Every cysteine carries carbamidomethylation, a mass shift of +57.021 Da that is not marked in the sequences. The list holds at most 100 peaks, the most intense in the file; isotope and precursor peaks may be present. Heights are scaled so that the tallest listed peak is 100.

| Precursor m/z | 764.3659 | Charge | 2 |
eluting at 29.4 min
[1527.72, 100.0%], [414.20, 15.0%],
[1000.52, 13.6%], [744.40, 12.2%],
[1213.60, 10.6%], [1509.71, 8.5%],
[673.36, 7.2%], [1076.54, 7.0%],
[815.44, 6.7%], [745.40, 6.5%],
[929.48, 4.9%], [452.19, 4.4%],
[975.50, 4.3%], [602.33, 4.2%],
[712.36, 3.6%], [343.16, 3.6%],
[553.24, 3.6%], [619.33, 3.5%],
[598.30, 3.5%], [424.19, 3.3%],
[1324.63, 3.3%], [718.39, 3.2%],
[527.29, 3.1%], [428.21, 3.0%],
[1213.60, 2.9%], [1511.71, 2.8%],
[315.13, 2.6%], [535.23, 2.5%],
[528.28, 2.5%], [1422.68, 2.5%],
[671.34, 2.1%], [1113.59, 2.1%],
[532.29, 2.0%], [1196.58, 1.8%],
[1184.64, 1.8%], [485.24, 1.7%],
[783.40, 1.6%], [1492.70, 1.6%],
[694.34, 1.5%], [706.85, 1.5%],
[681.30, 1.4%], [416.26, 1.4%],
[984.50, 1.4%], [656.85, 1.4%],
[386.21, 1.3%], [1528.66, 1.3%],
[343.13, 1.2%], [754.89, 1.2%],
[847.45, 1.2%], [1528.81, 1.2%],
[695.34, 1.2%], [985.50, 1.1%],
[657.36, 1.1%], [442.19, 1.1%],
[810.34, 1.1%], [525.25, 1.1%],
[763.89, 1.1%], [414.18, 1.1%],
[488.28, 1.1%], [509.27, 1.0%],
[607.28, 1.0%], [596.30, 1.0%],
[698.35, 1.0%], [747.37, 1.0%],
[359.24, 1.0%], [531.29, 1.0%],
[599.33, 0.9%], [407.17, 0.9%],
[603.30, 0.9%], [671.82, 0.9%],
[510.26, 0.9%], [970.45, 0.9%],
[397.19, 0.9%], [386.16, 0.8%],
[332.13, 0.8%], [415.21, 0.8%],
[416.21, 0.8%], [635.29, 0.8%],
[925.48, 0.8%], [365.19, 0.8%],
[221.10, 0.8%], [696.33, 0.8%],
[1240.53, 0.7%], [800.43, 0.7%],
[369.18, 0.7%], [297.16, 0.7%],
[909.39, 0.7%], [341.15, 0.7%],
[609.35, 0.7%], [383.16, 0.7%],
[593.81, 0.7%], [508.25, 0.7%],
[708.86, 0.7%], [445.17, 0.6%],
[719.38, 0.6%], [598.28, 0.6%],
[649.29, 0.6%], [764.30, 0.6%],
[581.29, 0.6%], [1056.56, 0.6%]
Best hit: DAQHTQEVMEALR
Confidence: almost certain
Alternative assignments: none in contention
Calculated mass: 1526.7147 Da
Intensity explained: 47%
Cleavages seen: 11 of 12
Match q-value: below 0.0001
Protein's organism: Caulobacter vibrioides
Observed mass: 1526.717 Da
Peak assignments:
y3 359.24
y4 488.28
y5 619.33
y6 718.39
y8 975.50
y9 1076.54
y10 1213.60
y11++ 671.34
y12++ 706.85
b3 315.13
b4 452.19
b5 553.24
b6 681.30
b6++ 341.15
b7 810.34
b11 1240.53
y10-NH3 1196.58
y10-H2O++ 598.30
y11-NH3 1324.63
b5-H2O 535.23
a4 424.19
prec 1527.72
Looks chimeric with: VDQAIANAAAADAAVR (2+), giving b3 343.16, b4 414.20, y4 416.26, b5 527.29, y5 531.29, y6 602.33, y7 673.36, b7 712.36, b8 783.40, y9 815.44, y10 929.48, y11 1000.52, y13 1184.64

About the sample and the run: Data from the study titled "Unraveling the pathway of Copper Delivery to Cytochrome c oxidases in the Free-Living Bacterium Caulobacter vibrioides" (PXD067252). Organism: Caulobacter vibrioides NA1000. The sample: strain: NA1000; material: whole cells. enzyme=trypsin. Acquisition was done on timsTOF Pro.